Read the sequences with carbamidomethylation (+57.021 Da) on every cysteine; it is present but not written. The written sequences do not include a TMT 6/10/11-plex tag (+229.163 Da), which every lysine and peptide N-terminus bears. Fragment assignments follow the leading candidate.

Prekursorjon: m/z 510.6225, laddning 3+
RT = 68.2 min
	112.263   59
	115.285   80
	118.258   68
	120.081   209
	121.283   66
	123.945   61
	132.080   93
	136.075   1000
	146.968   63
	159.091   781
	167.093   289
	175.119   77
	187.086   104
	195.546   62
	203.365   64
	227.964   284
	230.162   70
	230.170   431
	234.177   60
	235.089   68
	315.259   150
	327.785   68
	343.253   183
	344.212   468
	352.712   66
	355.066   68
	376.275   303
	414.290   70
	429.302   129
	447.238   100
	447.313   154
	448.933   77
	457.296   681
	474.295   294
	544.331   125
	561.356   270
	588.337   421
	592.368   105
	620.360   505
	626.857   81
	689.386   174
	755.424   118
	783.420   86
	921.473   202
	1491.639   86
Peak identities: 376.275 y1 +K, 447.313 y2 +A, 561.356 y3 +N, 344.212 b1 +N, 457.296 b2 +I, 620.360 b3 +Y, 783.420 b4 +Y, 544.331 y3-NH3, 447.238 y5-NH3^2, 429.302 a2, 592.368 a3, 755.424 a4, 136.075 imm. Y, 159.091 imm. W, 230.170 whole tag
Peptide call: NIYYWNAK
Posterior probability: 99%
Mods: only the fixed ones
Chemical formula: C68[13C]8H110N14[15N]2O17
Calculated monoisotopic mass: 1528.8444 Da
Share of listed intensity explained: 59%
Backbone bonds with an ion: 7 of 7
Taxon: Drosophila melanogaster
Observed mass: 1528.846 Da
Order taken from the database: none

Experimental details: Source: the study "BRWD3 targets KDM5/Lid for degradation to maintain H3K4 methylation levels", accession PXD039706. Derived from Drosophila melanogaster. Conditions of this sample: material: embryos; time: 18-24 h after egg laying; extract: anti-HA immunoprecipitation; mixed conditions: BRWD3-HA IP and Oregon-R control IP, 3 replicates each. Cleavage enzyme: trypsin. Fragmentation: HCD; instrument: Orbitrap Fusion.